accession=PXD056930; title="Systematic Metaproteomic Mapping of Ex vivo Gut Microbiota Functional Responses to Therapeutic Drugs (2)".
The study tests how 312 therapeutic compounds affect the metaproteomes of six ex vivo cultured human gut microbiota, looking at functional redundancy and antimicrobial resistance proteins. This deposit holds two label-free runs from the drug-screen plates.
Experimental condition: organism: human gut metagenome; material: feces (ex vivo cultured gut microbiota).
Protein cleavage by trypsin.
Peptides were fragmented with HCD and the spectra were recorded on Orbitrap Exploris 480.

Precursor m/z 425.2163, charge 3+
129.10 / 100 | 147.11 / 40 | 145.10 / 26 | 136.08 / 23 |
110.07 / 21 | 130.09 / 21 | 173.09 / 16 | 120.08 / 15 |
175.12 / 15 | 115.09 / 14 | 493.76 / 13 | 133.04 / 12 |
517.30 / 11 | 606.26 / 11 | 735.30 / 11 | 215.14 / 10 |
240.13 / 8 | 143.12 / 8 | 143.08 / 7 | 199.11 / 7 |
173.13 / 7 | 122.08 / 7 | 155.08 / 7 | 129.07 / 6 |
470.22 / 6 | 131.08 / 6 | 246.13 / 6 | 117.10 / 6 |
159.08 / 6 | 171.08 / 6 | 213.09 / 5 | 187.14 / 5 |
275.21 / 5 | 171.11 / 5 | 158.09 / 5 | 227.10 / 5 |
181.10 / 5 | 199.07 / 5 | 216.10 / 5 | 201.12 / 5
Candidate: TADPEKDPTATK
Estimated probability: 80%
Precursor neutral mass: 1272.627 Da
Assigned peaks:
y1	147.11
y5	517.30
y9(2+)	493.76
b2	173.09
y1-H2O	129.10
y1-NH3	130.09
b2-H2O	155.08
a2	145.10
internal-DPEK	470.22